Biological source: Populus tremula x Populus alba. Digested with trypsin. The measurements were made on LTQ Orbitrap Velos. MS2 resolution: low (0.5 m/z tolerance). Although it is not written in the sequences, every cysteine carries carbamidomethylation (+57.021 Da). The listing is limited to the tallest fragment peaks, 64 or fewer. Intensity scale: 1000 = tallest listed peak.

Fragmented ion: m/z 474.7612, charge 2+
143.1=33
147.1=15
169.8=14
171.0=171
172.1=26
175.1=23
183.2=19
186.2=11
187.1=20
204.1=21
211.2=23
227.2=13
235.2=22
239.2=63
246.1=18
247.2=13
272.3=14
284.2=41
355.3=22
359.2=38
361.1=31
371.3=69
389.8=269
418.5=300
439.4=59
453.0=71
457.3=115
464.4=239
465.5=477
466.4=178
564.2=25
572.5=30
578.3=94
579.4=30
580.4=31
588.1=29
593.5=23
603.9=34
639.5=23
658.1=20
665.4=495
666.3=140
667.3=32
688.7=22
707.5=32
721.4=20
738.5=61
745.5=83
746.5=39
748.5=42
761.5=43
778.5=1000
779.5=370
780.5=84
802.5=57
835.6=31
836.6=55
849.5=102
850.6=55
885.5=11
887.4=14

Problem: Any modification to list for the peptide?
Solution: No, none.

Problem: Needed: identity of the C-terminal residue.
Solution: It is lysine (K).

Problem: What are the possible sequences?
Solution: VALSNPYGK [99%]

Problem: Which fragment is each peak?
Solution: 171.0: b2, 186.2: y2-H2O, 187.1: y2-NH3, 204.1: y2, 284.2: b3, 371.3: b4, 389.8: y7^2+, 457.3: a5, 464.4: y4, 465.5: precursor-H2O^2+, 578.3: y5, 579.4: y5 M+1, 665.4: y6, 666.3: y6 M+1, 745.5: b7, 746.5: b7 M+1, 761.5: y7-NH3, 778.5: y7, 779.5: y7 M+1, 802.5: b8, 849.5: y8, 850.6: y8 M+1

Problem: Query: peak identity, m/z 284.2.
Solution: Ion: b3. m/z: 284.2. Corresponds to the first 3 residues (VAL), charge 1+.